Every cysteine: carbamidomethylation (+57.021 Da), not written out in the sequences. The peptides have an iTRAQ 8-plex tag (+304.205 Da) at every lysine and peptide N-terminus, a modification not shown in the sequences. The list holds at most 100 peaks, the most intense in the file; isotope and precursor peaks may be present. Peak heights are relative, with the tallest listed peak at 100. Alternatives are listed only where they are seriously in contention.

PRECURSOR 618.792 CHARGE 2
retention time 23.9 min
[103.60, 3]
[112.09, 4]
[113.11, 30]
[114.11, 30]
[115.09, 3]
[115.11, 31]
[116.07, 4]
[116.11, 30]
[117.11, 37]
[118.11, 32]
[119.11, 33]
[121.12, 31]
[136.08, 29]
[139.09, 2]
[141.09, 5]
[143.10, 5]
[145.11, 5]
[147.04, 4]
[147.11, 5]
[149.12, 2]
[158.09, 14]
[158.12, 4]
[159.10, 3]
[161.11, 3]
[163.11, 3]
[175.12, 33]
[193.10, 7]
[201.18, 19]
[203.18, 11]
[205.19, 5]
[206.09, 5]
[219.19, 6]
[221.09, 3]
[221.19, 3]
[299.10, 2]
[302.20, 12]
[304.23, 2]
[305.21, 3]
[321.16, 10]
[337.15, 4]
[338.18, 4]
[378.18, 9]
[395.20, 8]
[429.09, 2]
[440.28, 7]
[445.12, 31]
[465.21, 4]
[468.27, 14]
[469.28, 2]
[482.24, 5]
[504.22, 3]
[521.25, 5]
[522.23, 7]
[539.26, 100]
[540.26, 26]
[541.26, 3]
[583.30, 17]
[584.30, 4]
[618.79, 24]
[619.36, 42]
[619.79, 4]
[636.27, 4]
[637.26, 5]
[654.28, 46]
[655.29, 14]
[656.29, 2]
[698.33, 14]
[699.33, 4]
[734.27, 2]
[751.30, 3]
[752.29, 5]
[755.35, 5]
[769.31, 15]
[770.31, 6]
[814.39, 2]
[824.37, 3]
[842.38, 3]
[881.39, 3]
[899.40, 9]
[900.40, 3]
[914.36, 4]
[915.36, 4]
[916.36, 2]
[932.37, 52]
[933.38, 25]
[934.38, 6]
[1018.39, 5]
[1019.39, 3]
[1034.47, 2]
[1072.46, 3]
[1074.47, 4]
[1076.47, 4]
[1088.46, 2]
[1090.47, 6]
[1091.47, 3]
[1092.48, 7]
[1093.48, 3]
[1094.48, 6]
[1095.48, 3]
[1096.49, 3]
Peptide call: YDN(deam)GSGYR [99%]
Mods: deamidation on N3
Monoisotopic mass: 1235.5725 Da
Share of listed intensity explained: 68%
Bond coverage: 7 of 7
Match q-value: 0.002
Protein match: ATP-dependent RNA helicase A (Dhx9, A0A8I6ABZ7)
Position in protein: 1170-1177
Measured neutral mass: 1235.569 Da
Order not shown by the fragments: none
Labelled peaks: y(1) (175.12) | y(2) (338.18) | y(3) (395.20) | y(4) (482.24) | y(5) (539.26) | y(6) (654.28) | y(7) (769.31) | b(1) (468.27) | b(2) (583.30) | b(3) (698.33) | b(4) (755.35) | b(5) (842.38) | b(6) (899.40) | y(1)-NH3 (158.09) | y(2)-NH3 (321.16) | y(3)-NH3 (378.18) | y(4)-NH3 (465.21) | y(5)-H2O (521.25) | y(5)-NH3 (522.23) | y(6)-H2O (636.27) | y(6)-NH3 (637.26) | y(7)-H2O (751.30) | y(7)-NH3 (752.29) | b(5)-H2O (824.37) | b(6)-H2O (881.39) | a(1) (440.28) | a(5) (814.39) | precursor++ (618.79) | GY-CO internal (193.10) | GY internal (221.09) | immonium R-NH3 (112.09) | immonium Y (136.08) | tag ion (305.21) | tag reporter (113.11) | tag reporter (114.11) | tag reporter (115.11) | tag reporter (116.11) | tag reporter (117.11) | tag reporter (118.11) | tag reporter (119.11) | tag reporter (121.12) | b(1) M+1 (469.28) | y(5) M+1 (540.26) | y(5) M+2 (541.26) | b(2) M+1 (584.30) | y(6) M+1 (655.29) | y(6) M+2 (656.29) | b(3) M+1 (699.33) | y(7) M+1 (770.31) | b(6) M+1 (900.40)

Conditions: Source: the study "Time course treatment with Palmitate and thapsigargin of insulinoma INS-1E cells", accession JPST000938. The sample was obtained from Rattus rattus. Recorded for this sample: material: INS-1E insulinoma cells; strain: INS-1E. The digest was prepared with trypsin. Spectra were recorded on LTQ Orbitrap Velos using HCD fragmentation.